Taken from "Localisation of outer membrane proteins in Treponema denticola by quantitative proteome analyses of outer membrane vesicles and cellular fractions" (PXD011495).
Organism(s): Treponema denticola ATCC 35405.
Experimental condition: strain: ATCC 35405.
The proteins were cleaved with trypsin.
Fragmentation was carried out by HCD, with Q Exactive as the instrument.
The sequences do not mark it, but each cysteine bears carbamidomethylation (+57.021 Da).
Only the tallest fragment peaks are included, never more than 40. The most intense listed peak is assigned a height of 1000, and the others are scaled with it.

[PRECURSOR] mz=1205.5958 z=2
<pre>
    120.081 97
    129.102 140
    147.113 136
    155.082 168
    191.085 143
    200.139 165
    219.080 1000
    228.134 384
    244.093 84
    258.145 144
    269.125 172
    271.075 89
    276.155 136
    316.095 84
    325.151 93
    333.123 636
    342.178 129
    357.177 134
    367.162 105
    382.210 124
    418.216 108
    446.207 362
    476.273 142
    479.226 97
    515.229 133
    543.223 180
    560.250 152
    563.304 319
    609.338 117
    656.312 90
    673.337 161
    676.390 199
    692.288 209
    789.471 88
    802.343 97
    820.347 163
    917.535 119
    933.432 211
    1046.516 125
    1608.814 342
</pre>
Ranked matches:
1) M[Oxidation]ANLNLEPGTSSFDQIISSIEK, 99%
Calculated monoisotopic mass: 2409.1734 Da; Intensity explained: 83%; Backbone bonds with an ion: 13 of 21; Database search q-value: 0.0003; Observed mass: 2409.177 Da; Order not fixed by the main ion series: M1-A2, P8-D14, S19-I20
Peaks accounted for:
| m/z | ion |
|---|---|
| 147.113 | y(1) |
| 276.155 | y(2) |
| 476.273 | y(4) |
| 563.304 | y(5) |
| 676.390 | y(6) |
| 789.471 | y(7) |
| 917.535 | y(8) |
| 1608.814 | y(15) |
| 219.080 | b(2) |
| 333.123 | b(3) |
| 446.207 | b(4) |
| 560.250 | b(5) |
| 673.337 | b(6) |
| 129.102 | y(1)-H2O |
| 258.145 | y(2)-H2O |
| 155.082 | b(2)-CH4SO |
| 269.125 | b(3)-CH4SO |
| 316.095 | b(3)-NH3 |
| 382.210 | b(4)-CH4SO |
| 543.223 | b(5)-NH3 |
| 609.338 | b(6)-CH4SO |
| 656.312 | b(6)-NH3 |
| 191.085 | a(2) |
| 418.216 | a(4) |
| 200.139 | internal NL-CO |
| 228.134 | internal NL |
| 244.093 | internal DQ |
| 342.178 | internal NLN |
| 357.177 | internal NLE |
| 120.081 | Imm-F |